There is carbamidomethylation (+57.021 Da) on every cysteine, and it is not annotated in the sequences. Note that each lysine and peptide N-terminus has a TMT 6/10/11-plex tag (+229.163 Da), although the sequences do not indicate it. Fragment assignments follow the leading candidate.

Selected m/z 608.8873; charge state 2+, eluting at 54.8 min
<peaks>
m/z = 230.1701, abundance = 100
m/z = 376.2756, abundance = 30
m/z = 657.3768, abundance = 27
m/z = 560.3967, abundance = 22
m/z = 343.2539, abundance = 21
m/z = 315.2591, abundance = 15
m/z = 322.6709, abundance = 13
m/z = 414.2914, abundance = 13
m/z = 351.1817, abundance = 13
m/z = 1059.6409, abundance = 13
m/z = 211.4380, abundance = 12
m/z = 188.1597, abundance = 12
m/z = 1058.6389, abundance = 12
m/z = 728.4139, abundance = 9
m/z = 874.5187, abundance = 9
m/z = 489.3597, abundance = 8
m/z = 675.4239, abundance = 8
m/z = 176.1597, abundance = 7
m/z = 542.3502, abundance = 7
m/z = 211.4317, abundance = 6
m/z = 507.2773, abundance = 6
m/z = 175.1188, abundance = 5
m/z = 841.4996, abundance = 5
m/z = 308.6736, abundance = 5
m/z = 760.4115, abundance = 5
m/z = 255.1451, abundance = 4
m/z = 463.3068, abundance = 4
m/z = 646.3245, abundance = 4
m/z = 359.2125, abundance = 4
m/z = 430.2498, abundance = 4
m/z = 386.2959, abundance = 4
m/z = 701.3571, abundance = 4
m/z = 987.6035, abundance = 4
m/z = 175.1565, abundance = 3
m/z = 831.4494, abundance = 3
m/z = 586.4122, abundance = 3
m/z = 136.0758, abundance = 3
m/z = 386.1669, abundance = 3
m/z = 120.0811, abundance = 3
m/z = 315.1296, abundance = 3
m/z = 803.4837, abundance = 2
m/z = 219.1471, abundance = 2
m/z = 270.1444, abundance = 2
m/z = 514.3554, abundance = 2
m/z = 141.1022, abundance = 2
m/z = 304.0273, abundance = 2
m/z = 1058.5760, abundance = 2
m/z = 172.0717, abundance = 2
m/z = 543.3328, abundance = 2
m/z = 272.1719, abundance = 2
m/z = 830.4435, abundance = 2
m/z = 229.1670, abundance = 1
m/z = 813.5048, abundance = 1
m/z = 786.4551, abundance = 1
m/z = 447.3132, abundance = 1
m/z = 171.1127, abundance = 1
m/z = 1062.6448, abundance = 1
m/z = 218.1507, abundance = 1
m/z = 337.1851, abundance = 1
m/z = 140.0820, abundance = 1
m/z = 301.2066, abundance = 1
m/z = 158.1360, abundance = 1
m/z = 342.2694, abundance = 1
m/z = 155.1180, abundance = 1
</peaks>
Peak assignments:
  376.2756 y(1) +K
  489.3597 y(2) +L
  560.3967 y(3) +A
  675.4239 y(4) +D
  803.4837 y(5) +Q
  874.5187 y(6) +A
  343.2539 b(1) +L
  414.2914 b(2) +A
  542.3502 b(3) +Q
  657.3768 b(4) +D
  728.4139 b(5) +A
  841.4996 b(6) +L
  786.4551 y(5)-NH3
  315.2591 a(1)
  386.2959 a(2)
  514.3554 a(3)
  813.5048 a(6)
  315.1296 AQD internal
  386.1669 AQDA internal
  230.1701 whole tag
Call: LAQDALK
P(correct): 0.99
Precursor error: +0.6 ppm
Bond coverage: 6 of 6
Neutral mass: 1215.760 Da
Residues the ladder does not order: none

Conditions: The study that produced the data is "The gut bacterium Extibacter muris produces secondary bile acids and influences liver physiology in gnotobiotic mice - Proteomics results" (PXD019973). This sample is of Mus musculus origin. The sample: material: liver. The protease used was trypsin. Measurements were performed with Q Exactive HF as the instrument.